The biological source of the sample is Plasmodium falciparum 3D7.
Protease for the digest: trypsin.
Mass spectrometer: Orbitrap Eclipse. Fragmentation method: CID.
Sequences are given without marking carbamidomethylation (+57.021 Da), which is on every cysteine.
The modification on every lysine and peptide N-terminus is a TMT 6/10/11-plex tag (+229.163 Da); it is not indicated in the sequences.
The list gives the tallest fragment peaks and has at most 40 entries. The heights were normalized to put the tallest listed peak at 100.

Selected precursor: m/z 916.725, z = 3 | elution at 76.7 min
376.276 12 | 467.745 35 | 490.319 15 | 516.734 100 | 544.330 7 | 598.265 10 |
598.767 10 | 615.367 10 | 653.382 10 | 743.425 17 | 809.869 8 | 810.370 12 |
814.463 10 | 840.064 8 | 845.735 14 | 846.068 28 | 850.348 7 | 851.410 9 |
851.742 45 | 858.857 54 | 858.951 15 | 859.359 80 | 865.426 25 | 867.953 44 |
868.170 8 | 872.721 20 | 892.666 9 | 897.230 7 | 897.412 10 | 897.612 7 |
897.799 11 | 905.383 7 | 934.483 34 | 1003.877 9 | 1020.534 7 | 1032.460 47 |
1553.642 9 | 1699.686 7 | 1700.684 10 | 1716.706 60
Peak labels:
376.276  y1
490.319  y2
653.382  y3
1032.460  y6
516.734  y6^2+
598.265  y7^2+
544.330  b3
615.367  b4
743.425  b5
814.463  b6
1553.642  b12
1716.706  b13
934.483  y6-H3PO4
467.745  y6-H3PO4^2+
1699.686  b13-NH3
598.767  y7^2+ isotope
1700.684  b13-NH3 isotope
Possible peptides:
  SNIAQANNS[Phospho]DDNYPS[Phospho]DYNK (strong, 95%)
Modified residues: phosphorylation on S9 and phosphorylation on S15
Formula: C103[13C]8H170N28[15N]2O47P2
Monoisotopic mass: 2747.1519 Da
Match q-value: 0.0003
From protein: Adenylyl cyclase beta (PF3D7_0802600, C0H4R1)
Position in protein: 276-294
Taxon: Plasmodium falciparum
Neutral mass: 2747.153 Da